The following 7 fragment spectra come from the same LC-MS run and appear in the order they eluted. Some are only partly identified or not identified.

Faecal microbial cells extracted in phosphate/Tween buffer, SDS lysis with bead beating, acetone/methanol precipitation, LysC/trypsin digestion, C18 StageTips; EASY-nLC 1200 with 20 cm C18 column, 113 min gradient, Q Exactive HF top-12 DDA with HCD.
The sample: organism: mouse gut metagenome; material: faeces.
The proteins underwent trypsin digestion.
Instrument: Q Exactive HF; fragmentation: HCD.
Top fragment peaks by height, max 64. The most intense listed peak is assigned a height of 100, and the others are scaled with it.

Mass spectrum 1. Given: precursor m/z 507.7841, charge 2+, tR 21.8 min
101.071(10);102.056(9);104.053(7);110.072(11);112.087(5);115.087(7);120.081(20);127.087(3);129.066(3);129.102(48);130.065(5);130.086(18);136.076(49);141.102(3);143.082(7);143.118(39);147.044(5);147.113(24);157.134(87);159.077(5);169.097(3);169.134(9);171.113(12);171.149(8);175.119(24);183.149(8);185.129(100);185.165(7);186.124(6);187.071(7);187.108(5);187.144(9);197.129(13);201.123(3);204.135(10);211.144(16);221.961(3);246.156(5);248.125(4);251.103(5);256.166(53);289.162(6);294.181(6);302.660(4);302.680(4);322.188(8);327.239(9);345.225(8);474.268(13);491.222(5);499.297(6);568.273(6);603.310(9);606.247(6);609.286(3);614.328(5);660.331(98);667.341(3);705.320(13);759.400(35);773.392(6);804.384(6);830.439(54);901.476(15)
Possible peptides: unidentified
Observed mass: 1013.554 Da

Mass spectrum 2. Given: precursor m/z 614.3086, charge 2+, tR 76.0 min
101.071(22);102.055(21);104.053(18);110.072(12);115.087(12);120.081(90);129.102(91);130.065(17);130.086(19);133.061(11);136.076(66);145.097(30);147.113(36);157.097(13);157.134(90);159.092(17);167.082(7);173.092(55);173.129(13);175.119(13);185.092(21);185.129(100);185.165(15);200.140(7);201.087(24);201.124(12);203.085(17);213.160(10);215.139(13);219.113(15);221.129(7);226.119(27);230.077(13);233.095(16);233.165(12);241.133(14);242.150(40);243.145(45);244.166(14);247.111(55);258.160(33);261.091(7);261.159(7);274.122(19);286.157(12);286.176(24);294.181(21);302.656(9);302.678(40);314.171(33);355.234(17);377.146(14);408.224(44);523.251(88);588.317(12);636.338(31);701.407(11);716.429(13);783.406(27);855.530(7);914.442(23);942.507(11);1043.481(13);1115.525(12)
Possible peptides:
1) LAEMFIN[Deamidated]NFK (highly likely, 95%)
Modifications: deamidation on N7
Chemical formula: C57H86N12O16S
Error: +1.7 ppm
Explained intensity: 47%
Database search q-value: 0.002
Observed mass: 1226.603 Da
Stretches of unproven order: L1-A2
Explained peaks: 102.055 imm(E) | 104.053 imm(M) | 120.081 imm(F) | 129.102 y(1)-H2O+ | 130.086 y(1)-NH3+ | 147.113 y(1)+ | 157.134 a(2)+ | 185.129 b(2)+ | 286.176 a(3)+ | 294.181 y(2)+ | 314.171 b(3)+ | 377.146 int. N[Deamidated]NF | 408.224 y(3)+ | 523.251 y(4)+ | 636.338 y(5)+ | 783.406 y(6)+ | 914.442 y(7)+ | 1043.481 y(8)+

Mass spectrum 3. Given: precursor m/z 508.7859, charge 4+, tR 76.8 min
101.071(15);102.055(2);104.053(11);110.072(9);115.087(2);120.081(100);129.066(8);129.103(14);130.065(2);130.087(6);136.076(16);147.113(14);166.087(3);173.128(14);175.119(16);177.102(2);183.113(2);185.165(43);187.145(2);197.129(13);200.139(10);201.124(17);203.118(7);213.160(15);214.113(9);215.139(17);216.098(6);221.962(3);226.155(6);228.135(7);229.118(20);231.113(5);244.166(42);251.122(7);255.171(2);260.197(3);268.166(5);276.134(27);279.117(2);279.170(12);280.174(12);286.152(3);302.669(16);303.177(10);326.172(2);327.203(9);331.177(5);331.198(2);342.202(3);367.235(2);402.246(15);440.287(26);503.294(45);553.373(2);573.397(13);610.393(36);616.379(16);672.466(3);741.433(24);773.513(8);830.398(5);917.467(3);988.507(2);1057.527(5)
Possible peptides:
1) VINLFRPTMGASQITVQR at M+1 (highly likely, 90%)
Modifications: none
Chemical formula: C89H151N27O25S
Explained intensity: 42%
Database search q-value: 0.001
Observed mass: 2031.114 Da (M+1 peak)
Stretches of unproven order: V1-I2, F5-Q13
Explained peaks: 101.071 imm(Q) | 104.053 imm(M) | 120.081 imm(F) | 175.119 y(1)+ | 185.165 a(2)+ | 213.160 b(2)+ | 216.098 int. GAS | 286.152 y(2)-NH3+ | 303.177 y(2)+ | 327.203 b(3)+ | 402.246 y(3)+ | 440.287 b(4)+ | 503.294 y(4)+ | 616.379 y(5)+

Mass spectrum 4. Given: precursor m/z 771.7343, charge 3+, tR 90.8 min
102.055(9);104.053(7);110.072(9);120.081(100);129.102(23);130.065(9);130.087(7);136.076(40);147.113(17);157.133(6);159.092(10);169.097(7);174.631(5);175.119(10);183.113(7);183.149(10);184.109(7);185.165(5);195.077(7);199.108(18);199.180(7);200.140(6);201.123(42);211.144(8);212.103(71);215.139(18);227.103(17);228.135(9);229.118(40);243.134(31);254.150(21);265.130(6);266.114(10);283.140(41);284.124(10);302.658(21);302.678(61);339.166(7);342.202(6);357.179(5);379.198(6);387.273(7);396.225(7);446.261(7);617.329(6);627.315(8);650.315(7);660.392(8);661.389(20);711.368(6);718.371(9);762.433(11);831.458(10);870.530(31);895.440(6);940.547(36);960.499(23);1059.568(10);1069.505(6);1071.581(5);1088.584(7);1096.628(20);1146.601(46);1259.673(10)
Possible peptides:
1) LPEGMVENQAFPEPIITPTTK at M+1 (highly likely, 85%)
2) another sequence or form (less likely, 15%)
Modifications: none
Chemical formula: C104H166N24O33S
Explained intensity: 27%
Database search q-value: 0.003
Observed mass: 2312.181 Da (M+1 peak)
Stretches of unproven order: L1-P2, E3-V6, E7-A10, P12-E13, P14-I15, I16-T17, P18-T20
Explained peaks: 102.055 imm(E) | 104.053 imm(M) | 120.081 imm(F) | 129.102 y(1)-H2O+ | 130.087 y(1)-NH3+ | 147.113 y(1)+ | 183.149 a(2)+ | 211.144 b(2)+ | 266.114 int. PEG-H2O | 284.124 int. PEG | 379.198 b(4)-H2O+ | 446.261 y(4)+ | 627.315 b(6)+ | 660.392 y(6)+ | 870.530 y(8)+ | 1069.505 b(10)+ | 1096.628 y(10)+

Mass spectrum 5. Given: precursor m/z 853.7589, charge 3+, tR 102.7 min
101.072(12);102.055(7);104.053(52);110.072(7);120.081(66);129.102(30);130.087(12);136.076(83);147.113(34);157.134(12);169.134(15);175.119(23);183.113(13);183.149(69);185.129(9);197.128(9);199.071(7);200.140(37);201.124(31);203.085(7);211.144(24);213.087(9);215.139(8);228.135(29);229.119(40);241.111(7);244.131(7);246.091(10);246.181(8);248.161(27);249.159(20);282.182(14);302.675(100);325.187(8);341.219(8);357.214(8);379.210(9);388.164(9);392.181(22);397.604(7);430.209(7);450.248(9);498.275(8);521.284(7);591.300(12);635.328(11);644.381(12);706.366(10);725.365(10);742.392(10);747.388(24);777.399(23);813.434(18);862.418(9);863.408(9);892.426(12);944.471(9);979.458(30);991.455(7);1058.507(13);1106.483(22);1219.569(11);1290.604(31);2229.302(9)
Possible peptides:
1) QVAMQIAAMNPIAIDEDGVSEEVK at M+1 (almost certain, 98%)
Modifications: none
Chemical formula: C108H180N28O39S2
Explained intensity: 37%
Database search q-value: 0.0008
Observed mass: 2558.255 Da (M+1 peak)
Stretches of unproven order: Q1-V2, A3-M4, Q5-A7, P11-I12, G18-V19, S20-E22
Explained peaks: 101.072 a(1)+ | 102.055 imm(E) | 104.053 imm(M) | 129.102 y(1)-H2O+ | 130.087 y(1)-NH3+ | 147.113 y(1)+ | 200.140 a(2)+ | 228.135 b(2)+ | 244.131 int. GVS | 246.181 y(2)+ | 282.182 int. PIA | 325.187 int. NPI | 357.214 y(3)-H2O+ | 388.164 int. AAMN | 430.209 b(4)+ | 591.300 y(5)+ | 725.365 b(7)-NH3+ | 742.392 b(7)+ | 747.388 y(7)+ | 813.434 b(8)+ | 862.418 y(8)+ | 944.471 b(9)+ | 991.455 y(9)+ | 1058.507 b(10)+ | 1106.483 y(10)+ | 1219.569 y(11)+ | 1290.604 y(12)+

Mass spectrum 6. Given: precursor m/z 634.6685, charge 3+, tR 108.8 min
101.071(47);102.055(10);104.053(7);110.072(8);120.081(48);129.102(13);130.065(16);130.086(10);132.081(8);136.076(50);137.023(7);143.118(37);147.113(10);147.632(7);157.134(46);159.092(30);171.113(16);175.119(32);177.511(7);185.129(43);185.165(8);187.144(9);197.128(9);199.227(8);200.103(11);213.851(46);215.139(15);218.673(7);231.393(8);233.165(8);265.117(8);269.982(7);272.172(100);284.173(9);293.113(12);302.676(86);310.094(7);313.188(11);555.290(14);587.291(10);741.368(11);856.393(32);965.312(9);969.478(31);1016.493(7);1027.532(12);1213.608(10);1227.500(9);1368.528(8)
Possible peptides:
1) LAQYELTLLDWAEAHK at M+1 (almost certain, 99%)
Modifications: none
Chemical formula: C88H133N21O26
Explained intensity: 39%
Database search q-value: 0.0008
Observed mass: 1900.984 Da (M+1 peak)
Stretches of unproven order: L1-A2, Y4-L8, A12-A14
Explained peaks: 101.071 imm(Q) | 102.055 imm(E) | 110.072 imm(H) | 129.102 y(1)-H2O+ | 130.086 y(1)-NH3+ | 136.076 imm(Y) | 147.113 y(1)+ | 157.134 a(2)+ | 159.092 imm(W) | 185.129 b(2)+ | 284.173 y(2)+ | 313.188 b(3)+ | 555.290 y(5)+ | 741.368 y(6)+ | 856.393 y(7)+ | 969.478 y(8)+

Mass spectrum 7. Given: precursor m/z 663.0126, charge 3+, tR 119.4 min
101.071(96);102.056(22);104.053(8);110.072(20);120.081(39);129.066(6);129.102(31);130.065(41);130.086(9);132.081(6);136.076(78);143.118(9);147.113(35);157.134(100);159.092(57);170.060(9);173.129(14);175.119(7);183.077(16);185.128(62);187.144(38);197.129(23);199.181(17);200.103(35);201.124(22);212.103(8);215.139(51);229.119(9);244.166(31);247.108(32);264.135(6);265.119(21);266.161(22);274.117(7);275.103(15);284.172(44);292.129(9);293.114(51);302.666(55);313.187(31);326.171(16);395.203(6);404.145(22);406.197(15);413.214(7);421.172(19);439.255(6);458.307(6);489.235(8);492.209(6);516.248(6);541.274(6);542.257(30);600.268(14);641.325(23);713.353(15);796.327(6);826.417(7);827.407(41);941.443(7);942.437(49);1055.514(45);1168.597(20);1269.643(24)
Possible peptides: unknown
Observed mass: 1986.016 Da